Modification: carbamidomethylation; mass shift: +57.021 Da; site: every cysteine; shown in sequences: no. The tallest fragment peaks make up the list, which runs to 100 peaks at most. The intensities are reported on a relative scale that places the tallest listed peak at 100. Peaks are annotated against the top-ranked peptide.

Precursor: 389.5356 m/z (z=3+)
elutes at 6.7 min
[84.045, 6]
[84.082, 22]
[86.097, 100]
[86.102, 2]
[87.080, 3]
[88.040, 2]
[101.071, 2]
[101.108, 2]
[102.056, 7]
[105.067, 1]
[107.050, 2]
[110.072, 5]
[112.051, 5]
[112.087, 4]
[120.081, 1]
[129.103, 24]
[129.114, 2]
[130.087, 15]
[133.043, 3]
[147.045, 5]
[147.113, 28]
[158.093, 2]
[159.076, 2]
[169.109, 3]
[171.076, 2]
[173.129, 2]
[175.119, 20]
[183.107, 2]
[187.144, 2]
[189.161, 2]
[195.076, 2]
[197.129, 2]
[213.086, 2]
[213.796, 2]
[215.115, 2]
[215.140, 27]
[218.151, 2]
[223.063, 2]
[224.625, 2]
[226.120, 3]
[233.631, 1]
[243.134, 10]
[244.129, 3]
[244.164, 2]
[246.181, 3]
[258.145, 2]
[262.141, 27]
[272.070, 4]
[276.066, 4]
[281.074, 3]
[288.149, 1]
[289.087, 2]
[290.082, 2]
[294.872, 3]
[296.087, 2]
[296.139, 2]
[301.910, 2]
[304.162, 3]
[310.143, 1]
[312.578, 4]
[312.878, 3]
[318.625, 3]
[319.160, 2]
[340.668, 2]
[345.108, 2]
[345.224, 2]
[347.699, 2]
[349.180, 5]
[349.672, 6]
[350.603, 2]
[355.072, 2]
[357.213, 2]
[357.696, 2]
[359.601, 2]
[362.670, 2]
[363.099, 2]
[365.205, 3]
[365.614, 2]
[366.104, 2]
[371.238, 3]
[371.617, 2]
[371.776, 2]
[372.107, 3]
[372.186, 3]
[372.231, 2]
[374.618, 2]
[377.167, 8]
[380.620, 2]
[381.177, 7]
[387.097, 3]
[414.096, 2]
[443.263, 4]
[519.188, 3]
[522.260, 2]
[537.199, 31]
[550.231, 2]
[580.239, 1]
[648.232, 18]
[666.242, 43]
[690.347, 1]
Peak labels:
- 84.045: E-H2O immonium
- 84.082: K-NH3 immonium
- 101.071: Q immonium
- 101.108: K immonium
- 102.056: E immonium
- 110.072: H immonium
- 112.087: R-NH3 immonium
- 129.103: y1-H2O
- 129.114: a1
- 130.087: y1-NH3
- 147.113: y1
- 183.107: b3²⁺
- 218.151: y2
- 224.625: b4-H2O²⁺
- 233.631: b4²⁺
- 362.670: b6²⁺
- 365.205: b3
- 443.263: y4
Top hit: RAHTEEPQAK (0.90)
Calculated mass: 1165.5840 Da
Intensity explained: 22%
Cleavages seen: 5 of 9
Protein match: Zinc phosphodiesterase ELAC protein 2 (ELAC2, Q9BQ52)
Protein positions: 812-821
Species: Homo sapiens
Measured neutral mass: 1165.585 Da
Residues the ladder does not order: R1-H3, P7-Q8

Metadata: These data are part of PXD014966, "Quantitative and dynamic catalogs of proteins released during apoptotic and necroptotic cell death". The sample comes from Homo sapiens. Sample conditions: time: 1 h; method: label-free. Proteins were proteolysed with trypsin. Fragmentation type: HCD.